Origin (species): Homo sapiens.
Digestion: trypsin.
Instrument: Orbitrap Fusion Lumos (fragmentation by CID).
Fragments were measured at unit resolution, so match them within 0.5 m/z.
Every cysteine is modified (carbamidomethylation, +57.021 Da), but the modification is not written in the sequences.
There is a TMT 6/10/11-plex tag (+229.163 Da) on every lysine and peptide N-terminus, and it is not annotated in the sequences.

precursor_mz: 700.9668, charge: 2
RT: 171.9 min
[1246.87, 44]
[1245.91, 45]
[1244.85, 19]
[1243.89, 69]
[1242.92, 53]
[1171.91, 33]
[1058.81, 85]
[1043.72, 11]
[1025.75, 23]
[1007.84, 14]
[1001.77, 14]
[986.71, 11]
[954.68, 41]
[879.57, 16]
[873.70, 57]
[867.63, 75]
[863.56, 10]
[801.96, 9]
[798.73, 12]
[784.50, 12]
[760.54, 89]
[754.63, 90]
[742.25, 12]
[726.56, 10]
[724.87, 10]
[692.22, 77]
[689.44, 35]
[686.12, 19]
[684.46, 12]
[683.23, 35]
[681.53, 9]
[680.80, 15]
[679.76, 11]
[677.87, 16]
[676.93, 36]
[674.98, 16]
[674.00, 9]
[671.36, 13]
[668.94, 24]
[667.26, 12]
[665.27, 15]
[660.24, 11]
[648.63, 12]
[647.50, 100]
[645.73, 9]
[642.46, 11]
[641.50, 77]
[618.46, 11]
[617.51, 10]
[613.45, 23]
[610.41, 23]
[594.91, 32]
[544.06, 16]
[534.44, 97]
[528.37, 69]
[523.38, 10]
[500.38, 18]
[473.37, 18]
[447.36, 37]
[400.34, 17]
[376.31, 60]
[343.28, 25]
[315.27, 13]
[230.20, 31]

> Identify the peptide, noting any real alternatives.
LGQLLLSAK, probability 99%

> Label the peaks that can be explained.
- y1, 376.31
- y2, 447.36
- y3, 534.44
- y4, 647.50
- y5, 760.54
- y6, 873.70
- y7, 1001.77
- y8, 1058.81
- b1, 343.28
- b2, 400.34
- b3, 528.37
- b4, 641.50
- b5, 754.63
- b6, 867.63
- b7, 954.68
- b8, 1025.75
- a1, 315.27
- a3, 500.38
- a4, 613.45
- a5, 726.56
- precursor-H2O(2+), 692.22
- b4+i, 642.46
- y4+i, 648.63

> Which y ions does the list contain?
y1, y2, y3, y4, y5, y6, y7 and y8.

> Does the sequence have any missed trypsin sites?
None were missed.

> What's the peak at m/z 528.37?
m/z 528.37 is b3: the first 3 residues (LGQ), charge 1+.

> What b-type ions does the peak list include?
b1, b2, b3, b4, b5, b6, b7 and b8.